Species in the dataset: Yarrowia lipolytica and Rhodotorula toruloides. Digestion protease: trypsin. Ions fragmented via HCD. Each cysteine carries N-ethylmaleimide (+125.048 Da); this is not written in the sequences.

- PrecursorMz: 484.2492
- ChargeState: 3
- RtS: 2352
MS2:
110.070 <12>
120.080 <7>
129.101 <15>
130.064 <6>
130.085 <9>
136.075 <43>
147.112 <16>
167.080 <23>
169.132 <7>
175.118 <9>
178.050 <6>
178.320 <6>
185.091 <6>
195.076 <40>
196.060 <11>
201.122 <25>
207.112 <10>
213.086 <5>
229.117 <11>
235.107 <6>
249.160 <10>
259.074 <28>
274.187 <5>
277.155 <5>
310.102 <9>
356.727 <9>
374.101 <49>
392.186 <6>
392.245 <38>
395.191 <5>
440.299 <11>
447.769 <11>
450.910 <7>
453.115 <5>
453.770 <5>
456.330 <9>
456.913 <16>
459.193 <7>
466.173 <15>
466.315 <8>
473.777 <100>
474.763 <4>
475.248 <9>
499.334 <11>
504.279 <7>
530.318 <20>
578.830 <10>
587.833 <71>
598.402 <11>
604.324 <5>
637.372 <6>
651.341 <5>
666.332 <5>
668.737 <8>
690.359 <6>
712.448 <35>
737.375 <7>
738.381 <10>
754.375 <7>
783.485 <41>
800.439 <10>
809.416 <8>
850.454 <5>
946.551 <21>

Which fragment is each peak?
129.101 y1-H2O, 130.085 y1-NH3, 136.075 immonium Y, 147.112 y1, 201.122 internal DL-CO, 207.112 internal YA-CO, 213.086 b2-CH4SO, 229.117 internal DL, 235.107 internal YA, 249.160 internal LY-CO, 259.074 b2-H2O, 277.155 internal LY, 356.727 y6²⁺, 374.101 b3-H2O, 392.245 y7²⁺, 473.777 y8²⁺, 499.334 y4, 530.318 y9²⁺, 578.830 y10-H2O²⁺, 587.833 y10²⁺, 598.402 y5, 712.448 y6, 783.485 y7, 946.551 y8

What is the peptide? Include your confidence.
EM[Oxidation]DLYANVRPVK
Confidence: 99%
Other possibilities: none found